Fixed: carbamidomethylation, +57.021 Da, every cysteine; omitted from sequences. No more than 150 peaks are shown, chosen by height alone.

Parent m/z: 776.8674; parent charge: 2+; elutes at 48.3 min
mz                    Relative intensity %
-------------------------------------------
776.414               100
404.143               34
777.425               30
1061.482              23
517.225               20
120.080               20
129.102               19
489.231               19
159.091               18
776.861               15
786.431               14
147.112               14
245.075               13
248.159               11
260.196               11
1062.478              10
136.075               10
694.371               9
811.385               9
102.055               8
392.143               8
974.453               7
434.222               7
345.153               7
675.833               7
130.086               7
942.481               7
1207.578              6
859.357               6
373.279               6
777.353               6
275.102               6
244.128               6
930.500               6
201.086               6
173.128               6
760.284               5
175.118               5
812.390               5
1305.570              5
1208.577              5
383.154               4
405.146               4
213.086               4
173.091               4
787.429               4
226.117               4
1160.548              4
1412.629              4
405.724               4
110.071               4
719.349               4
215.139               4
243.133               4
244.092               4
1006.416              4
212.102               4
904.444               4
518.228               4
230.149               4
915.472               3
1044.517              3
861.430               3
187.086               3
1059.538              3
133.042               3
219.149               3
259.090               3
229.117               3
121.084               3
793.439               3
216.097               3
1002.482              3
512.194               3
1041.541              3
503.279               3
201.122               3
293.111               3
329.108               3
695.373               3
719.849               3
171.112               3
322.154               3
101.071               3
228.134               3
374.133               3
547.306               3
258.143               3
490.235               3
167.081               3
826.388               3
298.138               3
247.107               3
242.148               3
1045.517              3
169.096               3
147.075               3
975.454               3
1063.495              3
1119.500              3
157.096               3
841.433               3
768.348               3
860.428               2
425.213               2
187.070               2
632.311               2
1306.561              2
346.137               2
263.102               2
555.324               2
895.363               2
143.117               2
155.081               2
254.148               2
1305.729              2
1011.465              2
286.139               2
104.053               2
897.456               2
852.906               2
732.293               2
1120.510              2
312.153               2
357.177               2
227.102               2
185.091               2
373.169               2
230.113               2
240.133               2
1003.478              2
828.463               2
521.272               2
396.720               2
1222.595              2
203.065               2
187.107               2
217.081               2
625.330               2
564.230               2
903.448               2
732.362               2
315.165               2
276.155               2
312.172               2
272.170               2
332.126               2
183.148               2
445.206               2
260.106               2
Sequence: DSSGFEHVFLGETK (very high, 99%)
Modifications: none; Calculated mass: 1551.7205 Da; Mass error: -0.2 ppm; Source protein: Uridylate-specific endoribonuclease (LOC116303178, A0A6P8INY2); Measured neutral mass: 1551.720 Da; Stretches of unproven order: G4-F5, G11-E12
Peaks accounted for: 102.06 immonium E; 110.07 immonium H; 120.08 immonium F; 121.08 immonium F isotope; 129.10 y1-H2O; 130.09 y1-NH3; 147.11 y1; 203.07 b2; 230.15 y2-H2O; 248.16 y2; 329.11 b4-H2O; 434.22 y4; 521.27 y9-H2O^2; 547.31 y5; 632.31 y11^2; 675.83 y12^2; 694.37 y6; 695.37 y6 isotope; 719.35 y13^2; 719.85 y13^2 isotope; 732.29 a7; 760.28 b7; 768.35 precursor-NH3^2; 776.86 precursor^2; 793.44 y7; 859.36 b8; 930.50 y8; 1006.42 b9; 1059.54 y9; 1119.50 b10; 1120.51 b10 isotope; 1305.57 b12

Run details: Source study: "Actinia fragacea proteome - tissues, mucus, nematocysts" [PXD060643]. The material is from Actinia fragacea. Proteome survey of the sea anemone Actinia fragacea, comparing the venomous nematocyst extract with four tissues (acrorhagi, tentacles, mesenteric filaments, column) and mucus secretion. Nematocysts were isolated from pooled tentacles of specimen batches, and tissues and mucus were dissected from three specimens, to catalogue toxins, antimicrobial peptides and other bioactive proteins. Recorded for this sample: extract: SDT buffer protein extract, trypsin digest. Digestion was done with trypsin. The measurements were made on Q Exactive HF.